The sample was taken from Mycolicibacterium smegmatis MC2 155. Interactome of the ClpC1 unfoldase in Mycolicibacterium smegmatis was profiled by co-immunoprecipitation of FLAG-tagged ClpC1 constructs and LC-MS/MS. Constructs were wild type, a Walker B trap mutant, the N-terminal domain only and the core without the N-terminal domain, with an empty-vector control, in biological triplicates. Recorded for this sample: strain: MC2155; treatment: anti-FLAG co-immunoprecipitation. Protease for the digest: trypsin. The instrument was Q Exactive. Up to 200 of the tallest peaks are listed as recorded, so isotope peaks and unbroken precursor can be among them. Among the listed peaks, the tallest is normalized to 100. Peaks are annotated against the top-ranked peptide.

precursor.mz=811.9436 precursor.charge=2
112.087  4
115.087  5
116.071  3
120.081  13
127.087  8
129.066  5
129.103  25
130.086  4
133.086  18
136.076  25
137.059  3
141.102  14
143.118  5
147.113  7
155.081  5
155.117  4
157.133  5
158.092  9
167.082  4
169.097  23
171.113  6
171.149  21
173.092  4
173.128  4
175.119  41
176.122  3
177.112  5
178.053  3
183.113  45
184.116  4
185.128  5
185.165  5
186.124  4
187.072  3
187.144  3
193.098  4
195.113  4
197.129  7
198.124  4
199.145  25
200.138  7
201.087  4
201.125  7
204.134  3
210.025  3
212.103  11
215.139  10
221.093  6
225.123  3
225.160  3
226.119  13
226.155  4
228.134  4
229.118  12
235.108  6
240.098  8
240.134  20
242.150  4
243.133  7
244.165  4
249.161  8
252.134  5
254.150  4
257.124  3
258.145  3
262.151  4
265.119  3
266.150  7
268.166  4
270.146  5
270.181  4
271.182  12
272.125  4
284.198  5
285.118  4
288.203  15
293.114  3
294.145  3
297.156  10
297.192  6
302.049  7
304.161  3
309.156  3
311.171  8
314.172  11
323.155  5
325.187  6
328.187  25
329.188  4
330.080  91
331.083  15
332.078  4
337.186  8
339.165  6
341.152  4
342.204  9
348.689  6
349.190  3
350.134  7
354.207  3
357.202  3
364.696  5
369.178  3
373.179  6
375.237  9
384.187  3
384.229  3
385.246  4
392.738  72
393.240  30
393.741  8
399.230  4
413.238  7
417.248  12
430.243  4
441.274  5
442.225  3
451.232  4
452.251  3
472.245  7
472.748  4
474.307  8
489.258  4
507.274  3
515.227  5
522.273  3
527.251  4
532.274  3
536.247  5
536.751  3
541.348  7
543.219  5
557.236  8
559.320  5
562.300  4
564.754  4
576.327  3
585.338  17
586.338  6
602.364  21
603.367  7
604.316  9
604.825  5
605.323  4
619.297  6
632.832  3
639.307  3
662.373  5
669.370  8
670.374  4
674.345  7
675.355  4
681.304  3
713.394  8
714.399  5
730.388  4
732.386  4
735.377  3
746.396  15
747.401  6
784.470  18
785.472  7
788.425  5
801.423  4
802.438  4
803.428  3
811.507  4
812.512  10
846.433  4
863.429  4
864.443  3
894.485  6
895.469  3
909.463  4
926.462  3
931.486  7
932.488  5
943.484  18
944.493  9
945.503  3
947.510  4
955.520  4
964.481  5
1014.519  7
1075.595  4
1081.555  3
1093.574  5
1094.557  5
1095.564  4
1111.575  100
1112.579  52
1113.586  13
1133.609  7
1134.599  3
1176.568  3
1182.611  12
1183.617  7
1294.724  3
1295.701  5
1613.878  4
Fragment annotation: 112.09: imm R-NH3, 158.09: y1-NH3, 171.15: a2, 175.12: y1, 176.12: y1 isotope, 199.15: b2, 240.13: APA internal, 266.15: PAP internal, 271.18: y2-NH3, 288.20: y2, 314.17: ELA internal, 325.19: PNL internal, 328.19: b3, 329.19: b3 isotope, 337.19: APAP internal, 342.20: VEL internal, 399.23: y3-H2O, 413.24: VELA internal, 417.25: y3, 441.27: b4, 472.25: y8++, 472.75: y8++ isotope, 532.27: y4, 619.30: y5, 732.39: y6, 803.43: prec-NH3++, 846.43: y7, 926.46: y8-NH3, 943.48: y8, 944.49: y8 isotope, 945.50: y8 2nd isotope, 1014.52: y9, 1093.57: y10-H2O, 1094.56: y10-NH3, 1095.56: y10-NH3 isotope, 1111.58: y10, 1112.58: y10 isotope, 1113.59: y10 2nd isotope, 1182.61: y11, 1183.62: y11 isotope, 1295.70: y12
Top candidate: VVELAPAPNLSDELR (confident, 99%)
PTMs: none; Molecular formula: C71H119N19O24; Explained intensity: 31%; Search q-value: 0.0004; Source protein: Pyruvate carboxylase (pca, I7G857); Position in protein: 238-252; Observed mass: 1621.873 Da; Order not shown by the fragments: none